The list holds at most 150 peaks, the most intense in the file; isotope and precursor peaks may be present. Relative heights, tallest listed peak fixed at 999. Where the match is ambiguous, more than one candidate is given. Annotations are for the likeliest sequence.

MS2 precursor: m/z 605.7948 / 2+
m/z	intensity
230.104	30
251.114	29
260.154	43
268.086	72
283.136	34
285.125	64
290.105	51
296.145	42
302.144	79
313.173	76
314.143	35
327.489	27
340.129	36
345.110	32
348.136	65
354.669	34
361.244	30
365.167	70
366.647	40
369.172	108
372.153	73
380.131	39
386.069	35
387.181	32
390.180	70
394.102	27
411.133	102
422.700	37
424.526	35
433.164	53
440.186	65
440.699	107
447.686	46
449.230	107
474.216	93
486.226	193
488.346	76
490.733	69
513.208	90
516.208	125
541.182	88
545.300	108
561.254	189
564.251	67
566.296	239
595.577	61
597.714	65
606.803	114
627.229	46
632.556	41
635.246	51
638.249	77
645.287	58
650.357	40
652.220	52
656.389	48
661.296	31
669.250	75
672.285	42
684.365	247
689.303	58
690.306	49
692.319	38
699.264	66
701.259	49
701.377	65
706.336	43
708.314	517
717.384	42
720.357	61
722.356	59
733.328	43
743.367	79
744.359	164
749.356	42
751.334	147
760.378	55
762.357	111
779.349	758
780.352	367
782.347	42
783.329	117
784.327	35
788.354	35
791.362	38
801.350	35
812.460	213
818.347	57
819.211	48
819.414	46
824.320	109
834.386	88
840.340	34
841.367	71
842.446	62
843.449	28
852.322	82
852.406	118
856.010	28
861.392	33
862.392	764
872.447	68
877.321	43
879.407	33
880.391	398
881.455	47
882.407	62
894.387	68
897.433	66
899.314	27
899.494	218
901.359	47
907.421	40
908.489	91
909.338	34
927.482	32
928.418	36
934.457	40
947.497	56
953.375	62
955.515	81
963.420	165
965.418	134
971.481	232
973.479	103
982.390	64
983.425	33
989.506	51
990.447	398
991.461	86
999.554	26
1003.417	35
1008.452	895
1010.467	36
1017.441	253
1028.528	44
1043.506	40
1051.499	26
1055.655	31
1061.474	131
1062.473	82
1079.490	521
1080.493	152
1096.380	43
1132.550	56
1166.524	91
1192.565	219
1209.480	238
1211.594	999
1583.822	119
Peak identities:
387.181	b3 +KEE
474.216	b4 +S
561.254	b5 +S
708.314	b6 +F
779.349	b7 +A
390.180	b7(2+)
880.391	b8 +T
440.699	b8(2+)
1008.452	b9 +Q
1079.490	b10 +A
720.357	y7-17
369.172	b3-18
862.392	b8-18
990.447	b9-18
1061.474	b10-18
852.406	a8
1051.499	a10
780.352	b7+i
991.461	b9-18+i
1062.473	b10-18+i
1080.493	b10+i
Top hit: KEESSFATQAL
Est. probability: 0.99
Modified residues: none
Chemical formula: C52H83N13O20
Precursor error: -10.5 ppm
Explained intensity: 37%
Bonds covered: 8 of 10
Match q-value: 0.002
Protein match: Tetratricopeptide repeat protein 7A (TTC7A, Q9ULT0)
Organism: Homo sapiens
Residues whose order the peaks leave open: K1-E3
Apparently also in the isolation window: RVDDVVKSMY [z=2] - b4 486.226, b6 684.365, b7 812.460, b8 899.494

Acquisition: This sample is of Homo sapiens origin. Sample details: material: pleural effusion cells; clinical group: epithelioid malignant pleural mesothelioma; extract: HLA class I peptides (W6/32 immunoprecipitation). Digestion enzyme: none used. The measurements were made on Bruker Daltonics timsTOF series.